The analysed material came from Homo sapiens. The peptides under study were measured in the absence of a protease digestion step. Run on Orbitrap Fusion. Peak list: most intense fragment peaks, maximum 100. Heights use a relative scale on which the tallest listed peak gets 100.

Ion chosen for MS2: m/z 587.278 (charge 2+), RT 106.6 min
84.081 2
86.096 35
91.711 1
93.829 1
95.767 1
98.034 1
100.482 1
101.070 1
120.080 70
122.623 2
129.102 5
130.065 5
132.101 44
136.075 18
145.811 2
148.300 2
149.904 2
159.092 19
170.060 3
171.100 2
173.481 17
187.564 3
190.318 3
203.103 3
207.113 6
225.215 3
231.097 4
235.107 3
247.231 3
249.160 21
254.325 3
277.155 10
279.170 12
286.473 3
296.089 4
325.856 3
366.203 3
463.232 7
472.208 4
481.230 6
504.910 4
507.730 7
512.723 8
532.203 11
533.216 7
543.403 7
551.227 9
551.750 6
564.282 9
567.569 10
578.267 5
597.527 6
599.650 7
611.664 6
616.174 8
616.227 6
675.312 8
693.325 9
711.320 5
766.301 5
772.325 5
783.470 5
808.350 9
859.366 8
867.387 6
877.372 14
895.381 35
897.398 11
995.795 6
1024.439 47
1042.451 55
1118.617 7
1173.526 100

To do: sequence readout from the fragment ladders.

At charge 2+, a precursor m/z of 587.278 gives a neutral mass of 1172.541 Da.

y ladder (C-terminus first), start = water + proton (19.018):
y1 132.101: +113.083 = L/I
y2 279.170: +147.069 = F
y3 366.203: +87.033 = S
y4 481.230: +115.027 = D
y6 711.320: +230.090 = maybe E + T, or M + V; order not shown
y7 897.398: +186.078 = W
Step from the final y ion to the whole peptide (MH+): 276.15 = maybe L/I + Y; order not shown

b series, read from the N-terminus, beginning at a proton (1.007):
b2 277.155: +276.148 = maybe L/I + Y; order not shown
b3 463.232: +186.077 = W
b4 564.282: +101.050 = T
b5 693.325: +129.043 = E
b6 808.350: +115.025 = D
b7 895.381: +87.031 = S
b8 1042.451: +147.070 = F
Subtracting water and the last b ion from MH+: 113.09 = L/I

So far the sequence reads [276.148 Da]WTEDSFL, with masses in place of the unread parts. L is written for L/I.

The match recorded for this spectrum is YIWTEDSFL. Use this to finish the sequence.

276.148 = YI (calculated 276.147)
The whole peptide comes to 1172.539 Da, against 1172.541 measured.

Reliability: 99%
Fragment annotation: 120.080 -> imm(F); 1042.451 -> b8; 1024.439 -> b8-H2O; 132.101 -> y1; 895.381 -> b7; 86.096 -> imm(L/I); 249.160 -> a2; 159.092 -> imm(W); 136.075 -> imm(Y); 877.372 -> b7-H2O; 279.170 -> y2; 532.203 -> int(WTED); 897.398 -> y7; 277.155 -> b2; 693.325 -> b5; 808.350 -> b6; 564.282 -> b4; 675.312 -> b5-H2O; 463.232 -> b3; 207.113 -> int(SF-CO); 481.230 -> y4; 867.387 -> a7; 711.320 -> y6; 578.267 -> precursor-H2O(2+); 231.097 -> int(TE); 366.203 -> y3; 235.107 -> int(SF); 203.103 -> int(TE-CO)